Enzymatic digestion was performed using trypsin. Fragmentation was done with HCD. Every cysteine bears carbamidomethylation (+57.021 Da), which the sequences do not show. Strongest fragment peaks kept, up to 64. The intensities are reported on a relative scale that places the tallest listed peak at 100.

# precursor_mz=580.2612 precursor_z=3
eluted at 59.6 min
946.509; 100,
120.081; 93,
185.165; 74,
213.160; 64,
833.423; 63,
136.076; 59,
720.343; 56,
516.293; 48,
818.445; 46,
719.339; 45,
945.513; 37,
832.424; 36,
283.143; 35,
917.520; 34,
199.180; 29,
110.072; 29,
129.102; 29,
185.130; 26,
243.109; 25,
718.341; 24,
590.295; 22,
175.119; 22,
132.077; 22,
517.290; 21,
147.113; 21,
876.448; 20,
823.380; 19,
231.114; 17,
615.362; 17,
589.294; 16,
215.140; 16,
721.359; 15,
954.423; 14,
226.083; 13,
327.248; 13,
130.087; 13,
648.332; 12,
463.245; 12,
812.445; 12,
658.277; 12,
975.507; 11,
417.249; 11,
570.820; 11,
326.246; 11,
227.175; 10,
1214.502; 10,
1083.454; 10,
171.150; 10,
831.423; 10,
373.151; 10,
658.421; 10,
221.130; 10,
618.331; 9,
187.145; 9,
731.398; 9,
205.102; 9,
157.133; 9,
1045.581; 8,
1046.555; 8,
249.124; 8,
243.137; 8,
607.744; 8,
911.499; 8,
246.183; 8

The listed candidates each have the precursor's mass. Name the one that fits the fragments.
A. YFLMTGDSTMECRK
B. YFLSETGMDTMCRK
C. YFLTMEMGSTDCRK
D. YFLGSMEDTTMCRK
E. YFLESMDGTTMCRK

Candidate C, YFLTMEMGSTDCRK. Matching the b and y ions to the spectrum gives 4 for A, 3 for B, 8 for C, 3 for D and 3 for E.

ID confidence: 99%
Fragment ions: imm F at 120.08 | y1-18 at 129.10 | y1-17 at 130.09 | imm Y at 136.08 | y1 at 147.11 | a2 at 283.14 | y3 at 463.25 | y10^2+ at 607.74 | y11^2+ at 658.28 | y7 at 823.38 | y8 at 954.42 | y9 at 1083.45 | y10 at 1214.50